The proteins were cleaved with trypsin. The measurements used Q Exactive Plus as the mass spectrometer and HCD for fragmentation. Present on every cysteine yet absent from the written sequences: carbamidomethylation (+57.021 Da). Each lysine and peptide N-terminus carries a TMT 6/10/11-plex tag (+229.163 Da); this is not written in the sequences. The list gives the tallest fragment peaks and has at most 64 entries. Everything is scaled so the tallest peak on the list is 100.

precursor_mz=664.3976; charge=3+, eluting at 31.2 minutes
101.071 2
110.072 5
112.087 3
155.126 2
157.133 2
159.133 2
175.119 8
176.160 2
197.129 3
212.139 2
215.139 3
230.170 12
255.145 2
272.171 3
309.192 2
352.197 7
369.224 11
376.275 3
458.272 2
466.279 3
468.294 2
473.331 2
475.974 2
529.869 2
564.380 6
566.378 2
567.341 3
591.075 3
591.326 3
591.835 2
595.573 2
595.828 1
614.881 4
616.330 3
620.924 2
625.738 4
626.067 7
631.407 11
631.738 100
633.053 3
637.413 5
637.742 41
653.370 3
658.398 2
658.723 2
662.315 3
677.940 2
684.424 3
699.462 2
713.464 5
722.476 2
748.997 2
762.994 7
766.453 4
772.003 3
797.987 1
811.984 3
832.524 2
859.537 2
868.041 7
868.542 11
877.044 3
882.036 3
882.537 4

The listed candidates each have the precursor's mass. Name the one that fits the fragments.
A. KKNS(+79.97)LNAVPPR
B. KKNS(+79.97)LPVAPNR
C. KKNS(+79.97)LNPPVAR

Option: A; peptide: KKNS(+79.97)LNAVPPR. Per candidate, the matched b and y ions number 8 for A, 4 for B and 4 for C.

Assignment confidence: 0.99
Peak annotations: 175.119 (y1 +R); 272.171 (y2 +P); 369.224 (y3 +P); 468.294 (y4 +V); 653.370 (y6 +NA); 766.453 (y7 +L); 529.869 (b3²⁺ +KKN); 811.984 (b8²⁺); 255.145 (y2-NH3); 352.197 (y3-NH3); 564.380 (b4-H3PO4²⁺); 620.924 (b5-H3PO4²⁺); 677.940 (b6-H3PO4²⁺); 713.464 (b7-H3PO4²⁺); 762.994 (b8-H3PO4²⁺); 631.738 (prec-H3PO4³⁺); 658.398 (prec-H2O³⁺); 658.723 (prec-NH3³⁺); 197.129 (int(VP)); 112.087 (R-NH3 immonium); 230.170 (cleaved tag)